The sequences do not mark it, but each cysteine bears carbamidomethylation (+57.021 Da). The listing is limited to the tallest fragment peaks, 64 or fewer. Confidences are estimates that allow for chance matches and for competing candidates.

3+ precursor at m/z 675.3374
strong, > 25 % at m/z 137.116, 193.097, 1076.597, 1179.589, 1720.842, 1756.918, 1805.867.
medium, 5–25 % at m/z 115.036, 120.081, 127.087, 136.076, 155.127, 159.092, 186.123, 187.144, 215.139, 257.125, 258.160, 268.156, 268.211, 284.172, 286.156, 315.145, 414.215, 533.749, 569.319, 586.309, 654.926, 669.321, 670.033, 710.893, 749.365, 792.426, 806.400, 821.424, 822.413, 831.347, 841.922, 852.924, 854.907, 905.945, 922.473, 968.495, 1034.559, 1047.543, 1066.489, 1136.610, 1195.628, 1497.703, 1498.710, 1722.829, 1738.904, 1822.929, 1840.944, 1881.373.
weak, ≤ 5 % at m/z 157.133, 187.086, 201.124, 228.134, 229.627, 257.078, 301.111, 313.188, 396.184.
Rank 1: VWQLGSSSPNFTLEGHEK[Label:13C(6)15N(2)]
Probability correct: 90%
Not ruled out: none in contention
PTMs: a heavy SILAC label on K18 | Elemental formula: C84[13C]6H134N22[15N]2O29 | Precursor error: +0.7 ppm | Intensity explained: 35% | Bonds covered: 8 of 17 | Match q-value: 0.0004 | Source protein: Coatomer subunit beta' (COPB2, P35606) | Species: Homo sapiens | Precursor neutral mass: 2022.990 Da | Residues the ladder does not order: V1-W2, G5-S8, P9-N10, T12-H16
Assignments:
120.081	imm. F
137.116	y1-H2O
155.127	y1
159.092	imm. W
258.160	a2
284.172	y2
286.156	b2
414.215	b3
749.365	y14²⁺
821.424	y7
968.495	y8
1179.589	y10
1497.703	y14
1498.710	y14 13C
1720.842	y16-H2O
1722.829	b16-H2O

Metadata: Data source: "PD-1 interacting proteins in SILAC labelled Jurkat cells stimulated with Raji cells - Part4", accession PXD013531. Species: Homo sapiens. Sample details: strain: Jurkat T cells with heavy-labelled Raji B cells; material: PD-1-OST affinity-purified complexes from cell lysate; extract: Strep-Tactin affinity purification. Peptides were generated by digestion with trypsin. Acquisition was done on Orbitrap Fusion Lumos. Fragment m/z values are singly charged equivalents where a charge could be assigned, and as recorded otherwise.